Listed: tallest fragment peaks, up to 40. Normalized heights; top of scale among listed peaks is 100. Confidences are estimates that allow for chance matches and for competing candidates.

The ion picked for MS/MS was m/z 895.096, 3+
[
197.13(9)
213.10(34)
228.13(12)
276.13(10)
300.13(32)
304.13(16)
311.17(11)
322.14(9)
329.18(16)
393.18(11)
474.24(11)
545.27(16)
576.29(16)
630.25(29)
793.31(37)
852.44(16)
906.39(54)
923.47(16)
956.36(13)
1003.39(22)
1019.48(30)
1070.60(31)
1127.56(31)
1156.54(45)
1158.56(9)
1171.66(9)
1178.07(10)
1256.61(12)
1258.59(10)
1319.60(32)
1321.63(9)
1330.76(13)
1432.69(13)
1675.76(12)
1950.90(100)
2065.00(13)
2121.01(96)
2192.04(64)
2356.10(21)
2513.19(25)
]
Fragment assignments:
  1127.56 y10
  1003.39 b9
  852.44 y7
  923.47 y8
  576.29 y5
  1256.61 y11
Putative peptide: VSPDHC[+57.0215]SGYPLTIEGFAYLWSGAR
Confidence: 90%
PTMs: carbamidomethylation on C6
Formula: C122H175N31O36S
Calculated monoisotopic mass: 2682.2537 Da
Matched intensity: 12%
Bonds covered: 6 of 23
Source protein: Heterogeneous nuclear ribonucleoprotein U-like 1 (hnrnpul1, Q6NUT5)
Organism: Danio rerio
Measured neutral mass: 2682.266 Da

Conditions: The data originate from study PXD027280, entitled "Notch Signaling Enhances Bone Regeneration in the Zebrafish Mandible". The sample analysed here came from Danio rerio. Proteins were subjected to digestion with trypsin. The mass spectrometer was Q Exactive HF. Processing: isotope clusters collapsed and converted to charge 1; other peaks left as measured.